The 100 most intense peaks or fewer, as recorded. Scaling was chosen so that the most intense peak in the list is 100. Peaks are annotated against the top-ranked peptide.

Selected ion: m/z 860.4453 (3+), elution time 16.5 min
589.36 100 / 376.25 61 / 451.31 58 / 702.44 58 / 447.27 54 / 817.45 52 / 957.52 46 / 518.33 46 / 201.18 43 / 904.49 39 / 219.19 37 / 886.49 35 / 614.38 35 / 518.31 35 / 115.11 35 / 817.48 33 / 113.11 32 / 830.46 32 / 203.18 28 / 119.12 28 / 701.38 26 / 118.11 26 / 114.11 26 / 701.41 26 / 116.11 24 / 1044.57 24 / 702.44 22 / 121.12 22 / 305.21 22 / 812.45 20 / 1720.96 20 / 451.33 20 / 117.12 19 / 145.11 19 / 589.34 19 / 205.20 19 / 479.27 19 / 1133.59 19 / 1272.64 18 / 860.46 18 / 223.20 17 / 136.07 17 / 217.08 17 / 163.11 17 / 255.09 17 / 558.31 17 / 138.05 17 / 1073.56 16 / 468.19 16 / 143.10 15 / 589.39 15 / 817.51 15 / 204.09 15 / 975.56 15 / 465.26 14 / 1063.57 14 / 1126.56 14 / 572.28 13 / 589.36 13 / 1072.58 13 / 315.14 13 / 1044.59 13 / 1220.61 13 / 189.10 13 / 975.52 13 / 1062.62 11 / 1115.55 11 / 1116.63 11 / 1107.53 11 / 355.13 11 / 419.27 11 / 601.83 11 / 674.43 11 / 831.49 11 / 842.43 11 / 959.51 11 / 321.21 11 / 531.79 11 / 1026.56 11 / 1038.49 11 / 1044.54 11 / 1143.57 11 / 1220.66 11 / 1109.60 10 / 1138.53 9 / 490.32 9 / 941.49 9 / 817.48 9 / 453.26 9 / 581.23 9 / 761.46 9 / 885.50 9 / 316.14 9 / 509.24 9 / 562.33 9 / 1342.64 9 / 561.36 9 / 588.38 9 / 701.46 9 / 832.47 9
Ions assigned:
113.11,tag reporter
114.11,tag reporter
115.11,tag reporter
116.11,tag reporter
117.12,tag reporter
118.11,tag reporter
119.12,tag reporter
136.07,immonium Y
376.25,b1
451.33,y1
490.32,a3
518.33,b3
589.36,b4
614.38,y2
701.41,y3
702.44,b5
812.45,y4-H2O
817.48,b6
830.46,y4
886.49,b7-H2O
904.49,b7
941.49,y5-NH3
957.52,b8-H2O
975.52,b8
1044.57,b9-H2O
1072.58,y6
1126.56,y7-NH3
1133.59,b10
1220.66,b11
1272.64,y8
1342.64,y9-NH3
Match: (itraq8)-AAAALDSASASSEANQESYK(itraq8), probability 99%
Modified residues: an iTRAQ 8-plex tag on the N-terminus and an iTRAQ 8-plex tag on K20
Mass error: +6.5 ppm
Explained intensity: 40%
Cleavages seen: 15 of 19
Residues whose order the peaks leave open: S9-A10, E13-A14, N15-Q16

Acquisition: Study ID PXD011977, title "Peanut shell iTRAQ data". The sample was obtained from Arachis hypogaea. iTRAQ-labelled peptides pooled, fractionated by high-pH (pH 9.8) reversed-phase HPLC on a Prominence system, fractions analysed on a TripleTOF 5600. The sample: run type: fraction series; material: shell; extract: high-pH reversed-phase peptide fraction; itraq channels: mixed treatment conditions. Digestion enzyme: trypsin. What were the spectra measured on? TripleTOF 5600.